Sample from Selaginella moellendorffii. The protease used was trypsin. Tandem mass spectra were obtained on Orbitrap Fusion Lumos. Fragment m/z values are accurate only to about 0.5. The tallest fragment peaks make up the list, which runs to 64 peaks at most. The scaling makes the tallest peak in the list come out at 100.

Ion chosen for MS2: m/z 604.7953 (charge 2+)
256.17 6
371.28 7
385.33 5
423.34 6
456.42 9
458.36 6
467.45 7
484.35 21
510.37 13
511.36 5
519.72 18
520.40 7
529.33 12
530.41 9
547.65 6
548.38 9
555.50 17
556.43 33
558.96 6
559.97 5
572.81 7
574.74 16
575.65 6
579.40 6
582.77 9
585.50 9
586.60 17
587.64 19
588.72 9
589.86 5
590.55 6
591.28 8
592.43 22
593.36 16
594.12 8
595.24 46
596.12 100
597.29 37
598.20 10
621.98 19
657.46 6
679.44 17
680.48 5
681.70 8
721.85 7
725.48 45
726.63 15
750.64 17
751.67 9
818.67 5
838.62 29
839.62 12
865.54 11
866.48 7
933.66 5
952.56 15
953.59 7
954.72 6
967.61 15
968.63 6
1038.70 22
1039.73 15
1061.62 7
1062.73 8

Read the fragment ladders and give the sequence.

The precursor, m/z 604.7953 with charge state 2+, has neutral mass 1207.576 Da.

y fragments, read from the C-terminus, starting with one water and one proton (19.018):
y ion 423.34: +404.32 = a gap of unknown composition
y ion 510.37: +87.03 = S
y ion 725.48: +215.11 = a gap consistent with K/Q + S, or N + T
y ion 838.62: +113.14 = L/I
y ion 967.61: +128.99 = E
y ion 1038.70: +71.09 = A
The gap from the last y ion to the whole peptide (MH+) is 169.88, which corresponds to a gap consistent with A + V, or G + L/I

b fragments, read from the N-terminus, starting with one proton (1.007):
b ion 371.28: +370.27 = a gap of unknown composition
b ion 484.35: +113.07 = L/I
b ion 933.66: +449.31 = a gap of unknown composition
b ion 1062.73: +129.07 = E
Whole peptide (MH+, less water) minus the last b ion: 127.84 = K/Q

Joining the ladders at b 933.66 and y 423.34: 147.41 = a gap consistent with F, or M(+15.99)

The steps fix <169.88>AEL<215.11>S<147.41>E(K/Q), where a mass stands for residues that they leave open. L is written for L/I.

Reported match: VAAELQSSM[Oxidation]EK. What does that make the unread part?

VA weighs 170.106, for the gap of 169.88.
QS weighs 215.091, for the gap of 215.11.
M[Oxidation] weighs 147.035, for the gap of 147.41.
Calculated mass 1207.575 Da; observed 1207.576 Da.

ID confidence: 99%
Annotated peaks:
371.28 → b4
423.34 → y3
484.35 → b5
510.37 → y4
511.36 → y4 iso1
555.50 → y10++
579.40 → y5-H2O
596.12 → precursor-H2O++
681.70 → b7-H2O
725.48 → y6
726.63 → y6 iso1
838.62 → y7
839.62 → y7 iso1
933.66 → b9
967.61 → y8
968.63 → y8 iso1
1038.70 → y9
1039.73 → y9 iso1
1062.73 → b10